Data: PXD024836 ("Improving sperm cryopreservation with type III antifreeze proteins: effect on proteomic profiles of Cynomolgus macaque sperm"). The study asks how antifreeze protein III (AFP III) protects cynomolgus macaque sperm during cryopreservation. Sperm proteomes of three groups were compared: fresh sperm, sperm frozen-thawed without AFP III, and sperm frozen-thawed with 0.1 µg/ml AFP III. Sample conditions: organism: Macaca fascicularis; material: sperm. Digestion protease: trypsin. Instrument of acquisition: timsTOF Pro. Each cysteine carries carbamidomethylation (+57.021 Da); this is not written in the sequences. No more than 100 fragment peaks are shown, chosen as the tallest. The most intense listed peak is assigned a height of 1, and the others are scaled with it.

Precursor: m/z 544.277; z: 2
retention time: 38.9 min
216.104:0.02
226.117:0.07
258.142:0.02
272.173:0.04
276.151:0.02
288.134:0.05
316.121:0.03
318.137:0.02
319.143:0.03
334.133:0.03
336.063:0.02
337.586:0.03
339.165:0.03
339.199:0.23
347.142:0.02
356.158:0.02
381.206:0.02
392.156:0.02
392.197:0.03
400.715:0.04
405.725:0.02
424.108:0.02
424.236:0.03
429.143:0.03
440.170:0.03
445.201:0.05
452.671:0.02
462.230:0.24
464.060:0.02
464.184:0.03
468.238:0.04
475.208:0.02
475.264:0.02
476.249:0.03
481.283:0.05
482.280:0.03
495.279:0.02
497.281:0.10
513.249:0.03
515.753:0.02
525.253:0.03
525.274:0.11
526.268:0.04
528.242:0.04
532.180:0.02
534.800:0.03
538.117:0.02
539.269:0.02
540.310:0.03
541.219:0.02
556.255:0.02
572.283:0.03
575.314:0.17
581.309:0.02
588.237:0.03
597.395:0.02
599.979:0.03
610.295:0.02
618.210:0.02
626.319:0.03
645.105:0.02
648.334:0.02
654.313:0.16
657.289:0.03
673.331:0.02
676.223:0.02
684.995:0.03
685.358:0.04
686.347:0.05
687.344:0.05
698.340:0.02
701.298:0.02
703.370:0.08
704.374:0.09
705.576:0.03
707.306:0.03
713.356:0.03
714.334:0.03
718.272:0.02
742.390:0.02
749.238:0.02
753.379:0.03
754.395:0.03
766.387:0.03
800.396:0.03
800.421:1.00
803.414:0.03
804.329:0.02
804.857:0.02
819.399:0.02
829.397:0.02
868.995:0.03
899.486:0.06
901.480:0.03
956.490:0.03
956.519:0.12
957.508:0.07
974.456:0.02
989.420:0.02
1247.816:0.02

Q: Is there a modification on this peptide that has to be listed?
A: Nope.

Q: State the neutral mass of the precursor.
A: 1086.539 Da = 2 × (m/z − 1.00728).

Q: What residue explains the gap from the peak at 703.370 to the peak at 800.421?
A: The peaks are 97.051 apart, matching proline (P) with residue mass 97.053.

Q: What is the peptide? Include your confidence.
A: MGVPQIWEK 99%

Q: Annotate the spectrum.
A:
| m/z | ion |
|---|---|
| 800.421 | y6 |
| 462.230 | y3 |
| 339.199 | int(PQI) |
| 575.314 | y4 |
| 654.313 | int(PQIWE) |
| 956.519 | y8 |
| 525.274 | int(PQIW) |
| 703.370 | y5 |
| 226.117 | int(PQ) |
| 899.486 | y7 |
| 686.347 | y5-NH3 |
| 288.134 | b3 |
| 445.201 | y3-NH3 |
| 400.715 | y6 2+ |
| 685.358 | y5-H2O |
| 513.249 | b5 |
| 392.197 | y6-NH3 2+ |
| 626.319 | b6 |
| 258.142 | y2-H2O |
| 276.151 | y2 |

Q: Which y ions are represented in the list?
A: y2, y3, y4, y5, y6, y7 and y8.

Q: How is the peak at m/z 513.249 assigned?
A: The ion at m/z 513.249 is b5, corresponding to the first 5 residues (MGVPQ), charge 1+.

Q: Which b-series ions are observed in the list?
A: b3, b5 and b6.